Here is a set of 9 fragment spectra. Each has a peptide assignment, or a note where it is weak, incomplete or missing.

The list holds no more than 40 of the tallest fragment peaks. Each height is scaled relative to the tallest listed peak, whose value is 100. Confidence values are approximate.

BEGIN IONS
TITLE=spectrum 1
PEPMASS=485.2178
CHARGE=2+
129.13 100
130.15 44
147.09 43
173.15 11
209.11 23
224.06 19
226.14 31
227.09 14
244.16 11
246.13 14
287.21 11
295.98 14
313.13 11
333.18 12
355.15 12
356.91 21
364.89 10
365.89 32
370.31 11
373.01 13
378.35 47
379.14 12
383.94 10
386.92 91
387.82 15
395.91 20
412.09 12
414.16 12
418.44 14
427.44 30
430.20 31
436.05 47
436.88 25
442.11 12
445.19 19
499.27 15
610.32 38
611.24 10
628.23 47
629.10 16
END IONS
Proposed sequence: DKES(+79.97)PSVK, probability 90%
Calculated monoisotopic mass: 968.4216 Da
Observed mass: 968.421 Da
Residues the ladder does not order: D1-K2
Marked peaks: 147.09 y1 | 246.13 y2 | 333.18 y3 | 430.20 y4 | 244.16 b2 | 373.01 b3 | 129.13 y1-H2O | 499.27 y5-H3PO4 | 628.23 y6-H3PO4 | 226.14 b2-H2O | 355.15 b3-H2O | 442.11 b4-H3PO4 | 436.05 precursor-H3PO4²⁺ | 629.10 y6-H3PO4+i

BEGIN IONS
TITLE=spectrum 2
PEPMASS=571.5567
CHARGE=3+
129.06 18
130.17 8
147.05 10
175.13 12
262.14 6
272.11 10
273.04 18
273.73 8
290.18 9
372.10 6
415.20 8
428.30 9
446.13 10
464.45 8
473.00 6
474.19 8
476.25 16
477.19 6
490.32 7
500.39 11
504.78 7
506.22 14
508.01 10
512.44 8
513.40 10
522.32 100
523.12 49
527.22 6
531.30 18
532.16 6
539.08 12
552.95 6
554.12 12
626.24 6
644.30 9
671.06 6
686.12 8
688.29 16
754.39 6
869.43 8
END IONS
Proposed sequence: RSYS(+79.97)PDGKES(+79.97)PSDK, probability 75% or RS(+79.97)YSPDGKES(+79.97)PSDK, probability 15%
Observed mass: 1711.648 Da
Marked peaks (top candidate): 147.05 y1 | 262.14 y2 | 175.13 y3²⁺ | 446.13 y4 | 464.45 y8²⁺ | 671.06 b5 | 428.30 y4-H2O | 644.30 y6-H3PO4 | 415.20 y8-H3PO4²⁺ | 473.00 y9-H3PO4²⁺ | 476.25 b4-H3PO4 | 688.29 b6-H3PO4 | 490.32 b13-H3PO4³⁺ | 129.06 a1 or y1-H2O | 539.08 precursor-H3PO4³⁺ | 477.19 b4-H3PO4+i

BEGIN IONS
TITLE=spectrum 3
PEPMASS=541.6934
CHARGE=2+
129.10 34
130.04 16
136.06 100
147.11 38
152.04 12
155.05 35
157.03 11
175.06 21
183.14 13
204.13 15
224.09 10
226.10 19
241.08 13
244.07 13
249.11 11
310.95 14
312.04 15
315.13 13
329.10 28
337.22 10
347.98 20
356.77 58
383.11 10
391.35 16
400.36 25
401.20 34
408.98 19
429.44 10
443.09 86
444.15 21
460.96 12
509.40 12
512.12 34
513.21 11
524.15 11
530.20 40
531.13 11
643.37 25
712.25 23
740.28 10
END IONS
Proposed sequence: SSS(+79.97)LES(+79.97)QGK, probability 65% or SS(+79.97)SLES(+79.97)QGK, probability 20% or S(+79.97)SSLES(+79.97)QGK, probability 15%
Observed mass: 1081.372 Da
Marked peaks (top candidate): 204.13 y2 | 175.06 b2 | 129.10 y1-H2O | 401.20 y4-H3PO4 | 530.20 y5-H3PO4 | 643.37 y6-H3PO4 | 157.03 b2-H2O | 244.07 b3-H3PO4 | 147.11 y1 or a2 | 531.13 y5-H3PO4+i

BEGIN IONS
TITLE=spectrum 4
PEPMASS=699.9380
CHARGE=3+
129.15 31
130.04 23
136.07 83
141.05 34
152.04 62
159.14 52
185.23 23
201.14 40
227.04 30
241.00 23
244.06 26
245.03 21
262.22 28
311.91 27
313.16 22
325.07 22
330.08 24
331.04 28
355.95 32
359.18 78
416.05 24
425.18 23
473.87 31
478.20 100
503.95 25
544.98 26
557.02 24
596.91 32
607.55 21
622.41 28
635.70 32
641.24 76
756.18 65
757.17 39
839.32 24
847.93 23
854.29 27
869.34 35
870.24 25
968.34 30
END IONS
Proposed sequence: ADGDWDDQEVLDYFS(+79.97)DK, probability 99%
Calculated monoisotopic mass: 2096.7888 Da
Observed mass: 2096.792 Da
Residues the ladder does not order: A1-G3, D6-L11, D12-S15, D16-K17
Marked peaks: 262.22 y2 | 854.29 y6 | 244.06 b3 | 359.18 b4 | 544.98 b5 | 129.15 y1-H2O | 478.20 y4-H3PO4 | 641.24 y5-H3PO4 | 756.18 y6-H3PO4 | 869.34 y7-H3PO4 | 136.07 imm(Y) | 159.14 imm(W) | 757.17 y6-H3PO4+i | 870.24 y7-H3PO4+i

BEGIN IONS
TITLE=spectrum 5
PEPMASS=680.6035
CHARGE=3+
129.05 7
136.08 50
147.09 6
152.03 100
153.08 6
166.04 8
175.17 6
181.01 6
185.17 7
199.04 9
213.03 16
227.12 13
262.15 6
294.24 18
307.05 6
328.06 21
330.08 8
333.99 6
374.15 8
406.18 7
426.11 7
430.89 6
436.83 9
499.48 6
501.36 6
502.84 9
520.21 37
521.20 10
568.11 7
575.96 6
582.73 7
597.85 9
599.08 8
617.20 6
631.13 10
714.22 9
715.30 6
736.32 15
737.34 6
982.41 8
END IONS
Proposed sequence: no confident match
Observed mass: 2038.789 Da

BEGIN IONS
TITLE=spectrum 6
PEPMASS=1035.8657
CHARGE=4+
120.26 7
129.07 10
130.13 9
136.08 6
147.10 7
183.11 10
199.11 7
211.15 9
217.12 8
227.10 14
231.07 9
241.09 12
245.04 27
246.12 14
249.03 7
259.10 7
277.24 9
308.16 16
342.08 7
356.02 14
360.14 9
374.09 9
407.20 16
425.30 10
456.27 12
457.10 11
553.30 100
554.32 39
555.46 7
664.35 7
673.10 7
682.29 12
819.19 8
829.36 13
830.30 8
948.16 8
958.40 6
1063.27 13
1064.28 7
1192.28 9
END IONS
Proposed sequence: unidentified
Observed mass: 4139.434 Da

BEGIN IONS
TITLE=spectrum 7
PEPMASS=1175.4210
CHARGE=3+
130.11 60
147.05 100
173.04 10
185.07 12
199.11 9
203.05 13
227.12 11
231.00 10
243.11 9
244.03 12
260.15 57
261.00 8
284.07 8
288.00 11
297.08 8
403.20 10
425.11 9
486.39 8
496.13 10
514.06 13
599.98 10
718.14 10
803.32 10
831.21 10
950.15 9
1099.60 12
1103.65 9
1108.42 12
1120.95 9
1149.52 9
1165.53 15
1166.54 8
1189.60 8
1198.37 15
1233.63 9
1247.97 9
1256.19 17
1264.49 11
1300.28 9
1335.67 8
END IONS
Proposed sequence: no reliable match
Observed mass: 3523.241 Da

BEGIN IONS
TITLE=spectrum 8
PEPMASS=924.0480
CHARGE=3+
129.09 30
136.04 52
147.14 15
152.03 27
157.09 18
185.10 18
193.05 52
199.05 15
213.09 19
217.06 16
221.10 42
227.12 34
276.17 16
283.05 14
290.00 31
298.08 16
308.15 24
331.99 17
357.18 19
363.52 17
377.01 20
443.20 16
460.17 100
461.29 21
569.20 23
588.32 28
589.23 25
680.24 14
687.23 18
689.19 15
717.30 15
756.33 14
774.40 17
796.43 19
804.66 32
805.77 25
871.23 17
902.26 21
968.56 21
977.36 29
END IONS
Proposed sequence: unknown
Observed mass: 2769.122 Da

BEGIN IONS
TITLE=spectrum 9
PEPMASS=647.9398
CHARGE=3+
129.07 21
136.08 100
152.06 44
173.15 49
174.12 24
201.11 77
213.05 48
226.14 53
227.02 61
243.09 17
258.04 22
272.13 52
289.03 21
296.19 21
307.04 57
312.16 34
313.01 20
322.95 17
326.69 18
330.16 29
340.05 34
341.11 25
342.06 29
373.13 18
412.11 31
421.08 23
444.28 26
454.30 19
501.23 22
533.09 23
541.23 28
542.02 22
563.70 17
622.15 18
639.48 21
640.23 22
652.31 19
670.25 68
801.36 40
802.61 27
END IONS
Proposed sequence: SLENEPQNMMESLS(+79.97)PR, probability 98%
Calculated monoisotopic mass: 1940.8009 Da
Observed mass: 1940.798 Da
Residues the ladder does not order: S1-L2, E5-P6, Q7-S14, P15-R16
Marked peaks: 272.13 y2 | 201.11 b2 | 330.16 b3 | 444.28 b4 | 670.25 b6 | 421.08 y3-H2O | 454.30 y4-H3PO4 | 541.23 y5-H3PO4 | 801.36 y7-H3PO4 | 563.70 y9-H2O²⁺ | 312.16 b3-H2O | 173.15 a2 | 652.31 b6-H2O or b11²⁺

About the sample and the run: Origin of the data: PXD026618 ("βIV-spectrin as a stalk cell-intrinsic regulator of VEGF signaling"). The sample was prepared from Mus musculus. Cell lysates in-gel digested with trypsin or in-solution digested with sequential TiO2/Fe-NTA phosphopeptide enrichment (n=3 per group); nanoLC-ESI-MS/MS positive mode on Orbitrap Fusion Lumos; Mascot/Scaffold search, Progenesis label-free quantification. The instrument was Orbitrap Fusion Lumos. MS2 resolution: low (0.5 m/z tolerance).